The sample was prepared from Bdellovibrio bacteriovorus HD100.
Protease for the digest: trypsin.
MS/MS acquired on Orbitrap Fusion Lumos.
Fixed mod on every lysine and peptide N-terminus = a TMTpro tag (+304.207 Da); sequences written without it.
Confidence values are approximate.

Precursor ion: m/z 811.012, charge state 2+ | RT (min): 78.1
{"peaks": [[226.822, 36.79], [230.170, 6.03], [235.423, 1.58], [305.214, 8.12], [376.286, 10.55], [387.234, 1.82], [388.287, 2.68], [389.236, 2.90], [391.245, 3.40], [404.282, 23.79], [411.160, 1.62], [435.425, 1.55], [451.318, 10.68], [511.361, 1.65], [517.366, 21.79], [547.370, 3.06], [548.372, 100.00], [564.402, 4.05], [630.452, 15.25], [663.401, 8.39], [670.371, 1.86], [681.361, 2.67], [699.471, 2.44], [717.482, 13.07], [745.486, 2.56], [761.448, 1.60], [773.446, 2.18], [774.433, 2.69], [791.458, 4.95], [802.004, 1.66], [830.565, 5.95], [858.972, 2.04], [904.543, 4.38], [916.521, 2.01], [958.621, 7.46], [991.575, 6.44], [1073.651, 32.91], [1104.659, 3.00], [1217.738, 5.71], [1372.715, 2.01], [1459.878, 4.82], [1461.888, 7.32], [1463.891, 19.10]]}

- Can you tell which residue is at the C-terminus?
  Lysine, written K.

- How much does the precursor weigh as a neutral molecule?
  Take the m/z, subtract 1.00728, multiply what remains by 2, and you get 1620.009 Da.

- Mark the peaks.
  451.318: y_1, 548.372: y_2, 663.401: y_3, 791.458: y_4, 904.543: y_5, 991.575: y_6, 1104.659: y_7, 1217.738: y_8, 404.282: b_1, 517.366: b_2, 630.452: b_3, 717.482: b_4, 830.565: b_5, 958.621: b_6, 1073.651: b_7, 773.446: y_4-H2O, 774.433: y_4-NH3, 699.471: b_4-H2O, 376.286: a_1, 802.004: p-H2O^2+, 305.214: cleaved tag

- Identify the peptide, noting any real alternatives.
  VLLSLQDPK, firm, 99%

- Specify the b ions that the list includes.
  b1, b2, b3, b4, b5, b6 and b7.

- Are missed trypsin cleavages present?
  Zero.